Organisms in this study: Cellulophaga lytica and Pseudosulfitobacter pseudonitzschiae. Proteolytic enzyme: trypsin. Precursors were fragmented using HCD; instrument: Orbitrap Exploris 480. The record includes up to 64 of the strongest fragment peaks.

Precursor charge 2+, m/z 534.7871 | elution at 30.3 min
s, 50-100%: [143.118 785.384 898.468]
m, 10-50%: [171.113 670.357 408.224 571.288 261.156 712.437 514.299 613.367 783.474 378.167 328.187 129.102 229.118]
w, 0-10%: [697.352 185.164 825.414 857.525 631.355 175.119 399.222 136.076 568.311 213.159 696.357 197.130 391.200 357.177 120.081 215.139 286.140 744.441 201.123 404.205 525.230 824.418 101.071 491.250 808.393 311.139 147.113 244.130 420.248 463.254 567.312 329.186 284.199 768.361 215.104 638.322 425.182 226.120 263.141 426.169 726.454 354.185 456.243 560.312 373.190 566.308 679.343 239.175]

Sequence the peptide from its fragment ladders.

The precursor m/z of 534.7871 at charge 2+ translates to a neutral mass of 1067.560 Da.

y fragments, read from the C-terminus, starting with one water and one proton (19.018):
y1 147.113: +128.095 = K
y2 261.156: +114.043 = N
y3 408.224: +147.068 = F
y4 571.288: +163.064 = Y
y5 670.357: +99.069 = V
y6 785.384: +115.027 = D
y7 898.468: +113.084 = L/I
Between the last y ion and the whole peptide (MH+): 170.10 = a gap, perhaps A + V, or G + L/I

Take a proton (1.007) as the start and read the b series from the N-terminus:
b2 171.113: +170.106 = a gap, perhaps A + V, or G + L/I
b3 284.199: +113.086 = L/I
b4 399.222: +115.023 = D

What the steps support is {170.106}LDVYFNK; they leave the rest open. I and L are not distinguished.

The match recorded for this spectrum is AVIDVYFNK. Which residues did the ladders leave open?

AV weighs 170.106, for the gap of 170.106.
Whole peptide: calculated 1067.565 Da, measured 1067.560.

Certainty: probable, 90%
Labelled peaks: 143.12 is a2+, 785.38 is y6+, 898.47 is y7+, 171.11 is b2+, 670.36 is y5+, 408.22 is y3+, 571.29 is y4+, 261.16 is y2+, 378.17 is int DVY, 328.19 is int VID, 129.10 is y1-H2O+, 229.12 is int ID, 399.22 is b4+, 136.08 is imm Y, 391.20 is y3-NH3+, 120.08 is imm F, 201.12 is int ID-CO, 491.25 is int IDVY, 311.14 is int YF, 147.11 is y1+, 244.13 is y2-NH3+, 284.20 is b3+, 768.36 is y6-NH3+, 215.10 is int DV, 425.18 is int YFN, 263.14 is int VY
Probably mixed in: IVILAAGIGSR (2+, m/z 535.34): 175.12 is y1+, 213.16 is b2+, 560.31 is y6+, 631.36 is y7+, 744.44 is y8+, 857.53 is y9+